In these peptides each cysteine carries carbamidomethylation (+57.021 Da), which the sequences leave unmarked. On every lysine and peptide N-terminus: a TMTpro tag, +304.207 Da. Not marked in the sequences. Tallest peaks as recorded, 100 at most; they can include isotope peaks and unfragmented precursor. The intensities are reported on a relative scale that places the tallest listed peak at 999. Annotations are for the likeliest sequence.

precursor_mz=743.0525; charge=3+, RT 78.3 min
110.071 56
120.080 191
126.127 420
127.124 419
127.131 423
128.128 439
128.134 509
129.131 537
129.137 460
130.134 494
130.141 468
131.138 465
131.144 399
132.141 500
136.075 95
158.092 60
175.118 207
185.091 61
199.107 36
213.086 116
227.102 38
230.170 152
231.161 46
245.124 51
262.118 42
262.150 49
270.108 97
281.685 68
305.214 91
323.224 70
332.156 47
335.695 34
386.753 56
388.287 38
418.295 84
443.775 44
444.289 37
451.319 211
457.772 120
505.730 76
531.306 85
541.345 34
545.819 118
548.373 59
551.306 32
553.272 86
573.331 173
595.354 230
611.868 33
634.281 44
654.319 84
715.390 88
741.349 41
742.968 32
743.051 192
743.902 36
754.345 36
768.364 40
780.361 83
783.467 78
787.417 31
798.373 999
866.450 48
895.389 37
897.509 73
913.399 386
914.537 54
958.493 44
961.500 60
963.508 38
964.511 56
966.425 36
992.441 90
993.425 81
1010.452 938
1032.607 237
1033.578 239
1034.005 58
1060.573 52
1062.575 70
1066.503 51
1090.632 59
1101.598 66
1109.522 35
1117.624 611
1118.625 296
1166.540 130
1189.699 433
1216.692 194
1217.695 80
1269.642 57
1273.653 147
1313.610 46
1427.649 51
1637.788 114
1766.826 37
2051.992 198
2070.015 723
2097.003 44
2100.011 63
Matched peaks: 175.118 [y1] | 262.150 [y2] | 553.272 [y5] | 654.319 [y6] | 741.349 [y7] | 798.373 [y8] | 913.399 [y9] | 1010.452 [y10] | 505.730 [y10 2+] | 1109.522 [y11] | 1166.540 [y12] | 1313.610 [y13] | 1427.649 [y14] | 1637.788 [y16] | 1766.826 [y17] | 231.161 [b1 2+] | 914.537 [b5] | 457.772 [b5 2+] | 531.306 [b6 2+] | 715.390 [b10 2+] | 787.417 [b12 2+] | 866.450 [b14 2+] | 158.092 [y1-NH3] | 245.124 [y2-NH3] | 332.156 [y3-NH3] | 780.361 [y8-H2O] | 895.389 [y9-H2O] | 992.441 [y10-H2O] | 993.425 [y10-NH3] | 573.331 [b2-NH3] | 335.695 [b3-NH3 2+] | 783.467 [b4-NH3] | 897.509 [b5-NH3] | 1101.598 [b7-NH3] | 551.306 [b7-NH3 2+] | 743.051 [precursor 3+] | 185.091 [internal-PD-CO] | 199.107 [internal-EP-CO] | 213.086 [internal-PD] | 227.102 [internal-EP] | 262.118 [internal-NF] | 270.108 [internal-PDG] | 120.080 [immonium F] | 305.214 [whole tag] | 126.127 [reporter] | 127.124 [reporter] | 127.131 [reporter] | 128.128 [reporter] | 128.134 [reporter] | 129.131 [reporter] | 129.137 [reporter] | 130.134 [reporter] | 130.141 [reporter] | 131.138 [reporter] | 131.144 [reporter] | 132.141 [reporter]
Candidates:
1) REPLNFGVPDGSTGFSSR, probability 0.99
Calculated monoisotopic mass: 2226.1354 Da
Intensity explained: 67%
Bonds covered: 15 of 17
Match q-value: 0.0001
Source protein: Receptor-binding cancer antigen expressed on SiSo cells (Ebag9, Q9D0V7)
Order not shown by the fragments: P3-L4, F15-S16

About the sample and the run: The material is from Mus musculus. Conditions of this sample: material: chondrocytes; extract: total protein (unenriched); fraction: 04. Peptides were generated by digestion with trypsin. Instrument for these spectra: Orbitrap Fusion Lumos.